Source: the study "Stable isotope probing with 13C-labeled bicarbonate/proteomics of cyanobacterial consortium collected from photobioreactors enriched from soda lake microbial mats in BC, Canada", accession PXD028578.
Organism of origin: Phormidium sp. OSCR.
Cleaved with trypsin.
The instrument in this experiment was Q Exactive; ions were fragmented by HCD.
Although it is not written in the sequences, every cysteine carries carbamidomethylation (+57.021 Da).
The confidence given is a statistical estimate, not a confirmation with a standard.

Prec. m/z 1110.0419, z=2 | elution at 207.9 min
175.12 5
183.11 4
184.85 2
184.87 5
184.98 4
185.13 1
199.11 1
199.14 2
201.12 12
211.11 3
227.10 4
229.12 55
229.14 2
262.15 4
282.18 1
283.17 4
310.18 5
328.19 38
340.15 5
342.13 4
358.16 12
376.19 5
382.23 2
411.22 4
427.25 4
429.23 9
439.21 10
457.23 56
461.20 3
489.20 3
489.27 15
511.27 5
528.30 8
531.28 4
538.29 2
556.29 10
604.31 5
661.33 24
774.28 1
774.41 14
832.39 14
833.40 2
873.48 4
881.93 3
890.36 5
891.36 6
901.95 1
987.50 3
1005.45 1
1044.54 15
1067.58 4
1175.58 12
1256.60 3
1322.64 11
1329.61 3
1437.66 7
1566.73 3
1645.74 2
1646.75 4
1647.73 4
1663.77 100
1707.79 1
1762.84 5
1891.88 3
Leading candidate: VEVEVPEDFMGNVIGDLNSR [near certain, 99%]
Mods: none
Theoretical neutral mass: 2218.0576 Da
Precursor error: +5.2 ppm
Explained intensity: 85%
Backbone bonds with an ion: 16 of 19
Measured neutral mass: 2218.069 Da
Matched peaks:
mz,ion
175.12,y1
199.11,int. PE-CO
201.12,a2
211.11,b2-H2O
227.10,int. PE
229.12,b2
262.15,y2
310.18,b3-H2O
328.19,b3
340.15,int. EVE-H2O
342.13,int. PED
358.16,int. EVE
376.19,y3
429.23,a4
439.21,b4-H2O
457.23,b4
489.20,int. PEDF
489.27,y4
528.30,a5
538.29,b5-H2O
556.29,b5
604.31,y5
661.33,y6
774.41,y7
832.39,y15 2+
873.48,y8
881.93,y16 2+
1044.54,y10
1175.58,y11
1322.64,y12
1437.66,y13
1645.74,y15-H2O
1646.75,y15-NH3
1663.77,y15
1762.84,y16
1891.88,y17